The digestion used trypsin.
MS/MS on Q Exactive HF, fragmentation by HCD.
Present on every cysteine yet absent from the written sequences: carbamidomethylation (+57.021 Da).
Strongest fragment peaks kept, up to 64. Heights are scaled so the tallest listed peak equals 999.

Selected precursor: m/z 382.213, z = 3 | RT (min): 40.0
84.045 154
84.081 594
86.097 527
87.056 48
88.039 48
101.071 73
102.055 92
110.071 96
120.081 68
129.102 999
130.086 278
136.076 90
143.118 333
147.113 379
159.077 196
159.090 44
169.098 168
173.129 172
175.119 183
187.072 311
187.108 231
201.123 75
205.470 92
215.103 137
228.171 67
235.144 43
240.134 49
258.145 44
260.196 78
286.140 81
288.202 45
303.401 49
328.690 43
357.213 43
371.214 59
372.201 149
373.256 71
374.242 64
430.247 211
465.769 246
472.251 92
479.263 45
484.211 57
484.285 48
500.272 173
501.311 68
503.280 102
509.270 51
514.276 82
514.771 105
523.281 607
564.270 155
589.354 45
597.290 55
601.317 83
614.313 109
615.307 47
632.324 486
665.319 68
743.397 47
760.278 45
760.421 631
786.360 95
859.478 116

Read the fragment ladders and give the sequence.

Precursor record: m/z 382.213 | charge 3+ | neutral mass 1143.617 Da.

y series | from C-terminus | start H2O + H+ (19.018):
y1 147.113: +128.095 = K
y2 260.196: +113.083 = L/I
y3 374.242: +114.046 = N
y4 503.280: +129.038 = E
y5 632.324: +129.044 = E
y6 760.421: +128.097 = K
y7 859.478: +99.057 = V
How far from the last y ion to MH+? 285.15 = a gap consistent with E + R, or V + W

The b ions, taken from the N-terminus, build up from a proton (1.007):
b2 215.103: +214.096 = a gap consistent with D + V
b3 286.140: +71.037 = A

Partial sequence: <gap 214.096>AVKEENLK. Mass does not tell L from I, so L stands for either.

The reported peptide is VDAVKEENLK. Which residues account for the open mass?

- VD: calculated 214.095, observed 214.096
Calculated mass 1143.614 Da; observed 1143.617 Da.

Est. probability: 99%
Matched peaks: 84.045 (Imm-E-H2O) | 84.081 (Imm-K-NH3) | 86.097 (Imm-L/I) | 87.056 (Imm-N) | 88.039 (Imm-D) | 102.055 (Imm-E) | 129.102 (y1-H2O+) | 130.086 (y1-NH3+) | 147.113 (y1+) | 159.077 (internal-DA-CO) | 187.072 (internal-DA) | 187.108 (a2+) | 215.103 (b2+) | 228.171 (internal-VK) | 258.145 (a3+) | 260.196 (y2+) | 286.140 (b3+) | 357.213 (y3-NH3+) | 372.201 (y6-NH3++) | 374.242 (y3+) | 430.247 (y7++) | 465.769 (y8++) | 503.280 (y4+) | 514.276 (y9-H2O++) | 514.771 (y9-NH3++) | 523.281 (y9++) | 614.313 (y5-H2O+) | 615.307 (y5-NH3+) | 632.324 (y5+) | 743.397 (y6-NH3+) | 760.421 (y6+) | 859.478 (y7+)